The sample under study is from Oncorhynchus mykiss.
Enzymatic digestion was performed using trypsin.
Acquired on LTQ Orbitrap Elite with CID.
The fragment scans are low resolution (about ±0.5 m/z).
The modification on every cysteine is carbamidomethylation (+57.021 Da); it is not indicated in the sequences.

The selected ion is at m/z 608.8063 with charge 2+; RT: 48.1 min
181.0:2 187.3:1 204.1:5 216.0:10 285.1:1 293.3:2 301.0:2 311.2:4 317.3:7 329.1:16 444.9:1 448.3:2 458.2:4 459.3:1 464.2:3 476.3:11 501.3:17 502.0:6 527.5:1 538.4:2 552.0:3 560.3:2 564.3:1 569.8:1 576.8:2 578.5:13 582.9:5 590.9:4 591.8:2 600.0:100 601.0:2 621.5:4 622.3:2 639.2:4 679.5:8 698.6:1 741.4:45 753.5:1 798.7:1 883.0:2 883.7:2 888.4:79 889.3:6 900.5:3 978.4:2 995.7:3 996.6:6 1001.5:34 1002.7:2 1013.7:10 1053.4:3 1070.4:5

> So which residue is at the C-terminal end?
Lysine, i.e. K.

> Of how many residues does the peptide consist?
Residue count: 10.

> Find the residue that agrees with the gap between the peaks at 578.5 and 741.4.
Difference 162.9, in line with tyrosine (Y) (residue mass 163.1).

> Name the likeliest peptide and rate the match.
NTLFYNM(+15.99)IGK
Confidence: 99%

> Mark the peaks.
204.1: y2; 317.3: y3; 464.2: y4; 578.5: y5; 741.4: y6; 888.4: y7; 1001.5: y8; 501.3: y8^2; 552.0: y9^2; 216.0: b2; 329.1: b3; 476.3: b4; 639.2: b5; 900.5: b7; 1013.7: b8; 1070.4: b9; 311.2: b3-H2O; 458.2: b4-H2O; 621.5: b5-H2O; 996.6: b8-NH3; 1053.4: b9-NH3; 600.0: p-H2O^2; 889.3: y7 M+1; 1002.7: y8 M+1

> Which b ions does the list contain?
b2, b3, b4, b5, b7, b8 and b9.

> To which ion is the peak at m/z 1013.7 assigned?
Peak at m/z 1013.7, assigned b8: the first 8 residues (NTLFYNMI), charge 1+.